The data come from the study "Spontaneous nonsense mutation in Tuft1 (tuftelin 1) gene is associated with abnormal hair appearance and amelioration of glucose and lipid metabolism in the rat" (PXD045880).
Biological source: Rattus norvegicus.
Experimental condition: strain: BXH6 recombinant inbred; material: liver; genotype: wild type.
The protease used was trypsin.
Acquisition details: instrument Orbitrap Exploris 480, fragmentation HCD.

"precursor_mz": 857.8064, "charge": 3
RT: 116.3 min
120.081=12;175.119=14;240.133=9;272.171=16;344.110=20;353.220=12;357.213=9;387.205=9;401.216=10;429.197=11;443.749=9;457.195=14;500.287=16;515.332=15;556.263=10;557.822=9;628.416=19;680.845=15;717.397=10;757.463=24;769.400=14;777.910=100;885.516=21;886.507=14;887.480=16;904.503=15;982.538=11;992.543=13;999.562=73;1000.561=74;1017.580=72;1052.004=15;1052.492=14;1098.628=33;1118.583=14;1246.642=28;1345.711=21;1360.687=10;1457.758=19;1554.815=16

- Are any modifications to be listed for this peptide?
  Yes, it carries methylthio (MMTS) blocking on C12.

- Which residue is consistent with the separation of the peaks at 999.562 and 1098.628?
  It works out to 99.066, which fits valine (V) (residue mass 99.068).

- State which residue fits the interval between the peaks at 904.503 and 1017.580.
  A residue mass of 113.084, that of leucine or isoleucine (L/I), matches the observed gap of 113.077.

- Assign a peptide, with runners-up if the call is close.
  {"QQLNIHGLLPPC(+45.99)IVNQEIQVLR": "firm, 99%"}

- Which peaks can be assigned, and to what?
  y13^2 777.910 | b9-NH3 1000.561 | y8 999.562 | b9 1017.580 | y9 1098.628 | y6 757.463 | y7 885.516 | int. PPC(+45.99) 344.110 | y12 1457.758 | y5 628.416 | y13 1554.815 | b8-NH3 887.480 | y8^2 500.287 | y4 515.332 | b12^2 680.845 | b8 904.503 | y13-NH3^2 769.400 | y1 175.119 | int. LPPC(+45.99) 457.195 | y8-NH3 982.538 | int. PPC(+45.99)IV 556.263 | b12 1360.687 | b7-H2O^2 387.205 | b10^2 557.822 | b8-H2O^2 443.749

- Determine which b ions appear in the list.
  b8, b9, b10 and b12.

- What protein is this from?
  Malic enzyme (Me1, F1LQQ1), residues 36 to 57.

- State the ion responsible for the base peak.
  That's y13^2 at m/z 777.910, in other words the last 13 residues (PPCIVNQEIQVLR), charge 2+.

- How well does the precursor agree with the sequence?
  The m/z should be 857.8014 in theory, so the error is +5.8 ppm.